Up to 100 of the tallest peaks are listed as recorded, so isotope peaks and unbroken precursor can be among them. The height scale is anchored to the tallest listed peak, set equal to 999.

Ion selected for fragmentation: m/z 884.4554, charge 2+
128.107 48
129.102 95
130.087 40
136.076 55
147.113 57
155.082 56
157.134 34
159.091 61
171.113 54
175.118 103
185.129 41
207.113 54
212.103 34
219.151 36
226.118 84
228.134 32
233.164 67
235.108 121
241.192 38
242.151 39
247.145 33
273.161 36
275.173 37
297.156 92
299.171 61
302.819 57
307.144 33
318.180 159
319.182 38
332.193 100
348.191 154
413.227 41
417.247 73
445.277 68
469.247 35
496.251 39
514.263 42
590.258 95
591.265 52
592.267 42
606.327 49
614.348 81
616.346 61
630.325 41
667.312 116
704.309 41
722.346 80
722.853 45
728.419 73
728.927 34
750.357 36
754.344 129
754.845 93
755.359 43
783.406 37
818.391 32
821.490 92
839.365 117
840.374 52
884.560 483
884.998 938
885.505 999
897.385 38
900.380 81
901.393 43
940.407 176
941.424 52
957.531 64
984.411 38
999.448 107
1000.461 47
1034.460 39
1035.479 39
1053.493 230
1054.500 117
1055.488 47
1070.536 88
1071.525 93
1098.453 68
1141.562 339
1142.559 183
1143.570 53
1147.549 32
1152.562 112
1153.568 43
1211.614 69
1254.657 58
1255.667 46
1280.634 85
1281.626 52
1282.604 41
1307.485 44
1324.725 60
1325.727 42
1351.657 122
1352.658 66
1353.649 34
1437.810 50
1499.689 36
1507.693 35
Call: AVFVAQVLTGDYGQGSR (near certain)
Modified residues: none | Calculated monoisotopic mass: 1766.8951 Da | Error: +0.6 ppm | Intensity explained: 21% | Backbone bonds with an ion: 10 of 16 | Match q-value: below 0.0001 | Source protein: Protein mono-ADP-ribosyltransferase PARP10 (Parp10, Q8CIE4) | Protein positions: 891-907 | Protein's organism: Mus musculus | Precursor neutral mass: 1766.896 Da
Peak assignments:
- y10, 1053.493
- y9, 940.407
- b3, 318.180
- y13, 1351.657
- y10 isotope, 1054.500
- y8, 839.365
- y6, 667.312
- y11, 1152.562
- y1, 175.118
- y12, 1280.634
- b4, 417.247
- y13 isotope, 1352.658
- internal VAQ, 299.171
- b6, 616.346
- immonium Y, 136.076
- b2, 171.113
- y8 isotope, 840.374
- y11 isotope, 1153.568
- y10-H2O, 1035.479
- b3 isotope, 319.182
Probable second peptide in the scan: ALESPERPFLAILGGAK (2+, m/z 885.00): y1 147.113, b2 185.129, y3 275.173, y4 332.193, y5 445.277, b12 1324.725, b13 1437.810

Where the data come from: Source species: Mus musculus. Sample conditions: strain: C57BL/6; material: jejunum enterocytes. The sample was digested using trypsin. Ion dissociation was performed by HCD.